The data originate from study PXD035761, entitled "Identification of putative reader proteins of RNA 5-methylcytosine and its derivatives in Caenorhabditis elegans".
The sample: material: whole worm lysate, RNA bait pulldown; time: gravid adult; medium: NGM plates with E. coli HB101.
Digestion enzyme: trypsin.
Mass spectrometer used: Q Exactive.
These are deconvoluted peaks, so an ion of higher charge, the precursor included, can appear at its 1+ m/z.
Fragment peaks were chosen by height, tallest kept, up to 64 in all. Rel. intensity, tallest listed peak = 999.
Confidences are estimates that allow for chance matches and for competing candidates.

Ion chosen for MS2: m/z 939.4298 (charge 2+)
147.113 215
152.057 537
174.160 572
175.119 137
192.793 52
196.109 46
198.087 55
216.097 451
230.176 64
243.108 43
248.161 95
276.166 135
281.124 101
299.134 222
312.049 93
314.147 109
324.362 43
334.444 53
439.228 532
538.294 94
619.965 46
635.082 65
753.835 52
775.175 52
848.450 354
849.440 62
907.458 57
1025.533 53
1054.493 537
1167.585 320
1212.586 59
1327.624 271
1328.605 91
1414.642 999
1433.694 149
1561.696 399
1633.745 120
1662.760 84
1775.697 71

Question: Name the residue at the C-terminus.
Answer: R = arginine.

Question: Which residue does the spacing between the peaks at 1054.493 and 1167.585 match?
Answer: The interval measures 113.092 and matches leucine or isoleucine (L/I), residue mass 113.084.

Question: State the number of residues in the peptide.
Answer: 15 residues.

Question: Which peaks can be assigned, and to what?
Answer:
175.119 y1
276.166 y2
439.228 y3
538.294 y4
1054.493 y8
1167.585 y9
1327.624 y10
1414.642 y11
1561.696 y12
1662.760 y13
216.097 b2
198.087 b2-H2O
299.134 b3-H2O

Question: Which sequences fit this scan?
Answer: NTTFSC(+57.02)IDC(+57.02)QLVYTR
Est. probability: 99%
Next best: nothing close

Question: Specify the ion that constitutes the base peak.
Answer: Ion y11 is the peak at m/z 1414.642: the last 11 residues (SCIDCQLVYTR), charge 1+.

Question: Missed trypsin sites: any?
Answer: No missed sites.

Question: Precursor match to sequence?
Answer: The theoretical m/z is 939.4297, which gives an error of +0.1 ppm.

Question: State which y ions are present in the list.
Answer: y1, y2, y3, y4, y8, y9, y10, y11, y12 and y13.